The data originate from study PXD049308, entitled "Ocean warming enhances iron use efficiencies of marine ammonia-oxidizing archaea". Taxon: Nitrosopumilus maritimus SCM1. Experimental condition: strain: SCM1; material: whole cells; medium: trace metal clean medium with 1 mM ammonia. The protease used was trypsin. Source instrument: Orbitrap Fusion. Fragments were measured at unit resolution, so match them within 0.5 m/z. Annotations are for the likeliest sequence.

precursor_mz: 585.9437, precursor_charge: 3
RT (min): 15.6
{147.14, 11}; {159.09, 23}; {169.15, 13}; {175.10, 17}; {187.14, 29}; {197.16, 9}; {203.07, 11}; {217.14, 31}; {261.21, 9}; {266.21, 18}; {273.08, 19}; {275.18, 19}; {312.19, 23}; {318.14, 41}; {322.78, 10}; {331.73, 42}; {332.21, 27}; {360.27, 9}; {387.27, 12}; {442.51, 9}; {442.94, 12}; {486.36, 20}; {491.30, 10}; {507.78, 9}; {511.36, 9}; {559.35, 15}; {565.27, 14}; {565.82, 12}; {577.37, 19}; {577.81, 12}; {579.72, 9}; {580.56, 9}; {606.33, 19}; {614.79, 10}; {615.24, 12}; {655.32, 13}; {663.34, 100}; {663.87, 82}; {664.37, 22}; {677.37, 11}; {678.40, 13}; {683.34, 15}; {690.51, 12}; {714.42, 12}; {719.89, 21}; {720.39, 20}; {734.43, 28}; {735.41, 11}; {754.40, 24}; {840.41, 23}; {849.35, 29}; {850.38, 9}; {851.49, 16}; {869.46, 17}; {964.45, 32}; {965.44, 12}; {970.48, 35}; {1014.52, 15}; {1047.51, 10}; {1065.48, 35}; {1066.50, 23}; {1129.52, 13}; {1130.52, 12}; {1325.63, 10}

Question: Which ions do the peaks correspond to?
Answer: 147.14 = y1; 159.09 = a2; 169.15 = b2-H2O; 187.14 = b2; 261.21 = y2; 318.14 = b3; 442.94 = y11+++; 486.36 = y4; 507.78 = y8++; 565.27 = y9++; 615.24 = y10++; 663.34 = y11++; 714.42 = y6; 719.89 = y12++; 851.49 = y7; 1014.52 = y8; 1129.52 = y9; 1325.63 = y11

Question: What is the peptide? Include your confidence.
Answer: DAMLPVDYHNNPQNK
Posterior probability: 99%

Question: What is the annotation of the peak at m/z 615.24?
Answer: The signal at m/z 615.24 corresponds to y10++, namely the last 10 residues (VDYHNNPQNK), charge 2+.